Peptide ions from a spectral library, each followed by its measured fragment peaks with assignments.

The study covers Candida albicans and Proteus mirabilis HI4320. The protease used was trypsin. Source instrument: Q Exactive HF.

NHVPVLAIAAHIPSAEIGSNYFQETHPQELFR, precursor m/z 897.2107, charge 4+
120.081 4 F immonium
136.076 5 Y immonium
169.133 8 VP-CO internal
175.119 7 y1
183.149 7 IP-CO internal
185.092 3 PS internal
190.061 3
197.128 10 VP internal
207.088 5
209.104 4 AH internal
211.144 6 IP internal
217.071 4
223.156 6 HI-CO internal
224.115 6 a2
235.082 41 b2-NH3
238.119 4 PSA-H2O internal
247.111 72
249.106 3
251.151 4 HI internal
252.109 100 b2
256.129 4 PSA internal
280.141 7 AAH internal
288.147 4
310.212 9 PVL internal
316.140 8
322.186 7 y2
333.167 10 b3-H2O
334.150 10 b3-NH3
351.177 54 b3
357.177 3
381.249 15 PVLA internal
385.171 15 PSAE internal
393.225 6 IAAH internal
435.272 6 y3
452.285 4
464.261 3
470.262 3
494.335 5 PVLAI internal
498.255 5 PSAEI internal
506.310 3
523.326 5
564.315 3 y4
565.372 7 PVLAIA internal
577.347 4
636.409 10
640.311 4
660.379 3 b6
731.421 7 b7
745.470 7
773.467 19
789.424 56 y6
872.530 3
886.556 11
915.545 4 b9
926.482 14 y7
941.452 3
986.580 12 b10
1027.528 10 y8
1156.575 8 y9
1175.560 4 y20++
1176.061 6 y20++ 13C
1284.625 8 y10
1431.694 8 y11
1852.864 6 y15
Match probability: 0.99

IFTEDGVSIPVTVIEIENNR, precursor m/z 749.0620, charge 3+
120.081 57 F immonium
144.327 21
169.133 43 PV-CO internal
173.128 31 SI-CO internal
175.118 40 y1
185.164 20
188.855 20
197.128 49 PV internal
201.123 30 SI internal
215.137 30
216.293 62
233.165 42 a2
249.407 23
261.159 50 b2
280.166 99 SIP-H2O internal
293.126 23
298.174 33 SIP internal
403.204 37 y3
505.469 20
514.773 23
532.248 41 y4
645.328 69 y5
693.292 23
774.378 100 y6
831.381 34 b8-H2O
887.452 92 y7
986.510 28
1087.573 33 y9
1283.693 30 y11
Match probability: 0.99

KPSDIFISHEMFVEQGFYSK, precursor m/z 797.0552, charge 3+
120.081 90 F immonium
120.169 11
129.103 91 y1-H2O
130.087 24 y1-NH3
136.076 100 Y immonium
147.113 28 y1
159.077 17
173.128 14 IS-CO internal
175.119 15
177.503 11
188.416 12
201.124 18 IS internal
216.133 13 y2-H2O
216.270 35
225.098 20 SH internal
226.155 19 b2
229.118 18 DI internal
233.164 13
234.145 49 y2
267.108 14 HE internal
274.103 39
297.122 14
300.120 45 PSD internal
316.151 13 SDI internal
333.157 13 QGF internal
354.143 12 SHE internal
385.205 24
397.208 47 y3
413.203 30 PSDI internal
418.175 16
499.671 10
520.731 11
532.270 14
560.273 27 PSDIF internal
601.297 20 y5
618.331 13
688.359 15 b6
712.324 14 y6-NH3
729.344 16
840.387 13 y7-H2O
841.407 16
843.436 19
845.082 12
858.401 25 y7
871.438 13
888.469 21 b8
957.470 16 y8
1018.544 30
1104.546 19 y9
1131.635 16
Match probability: 0.99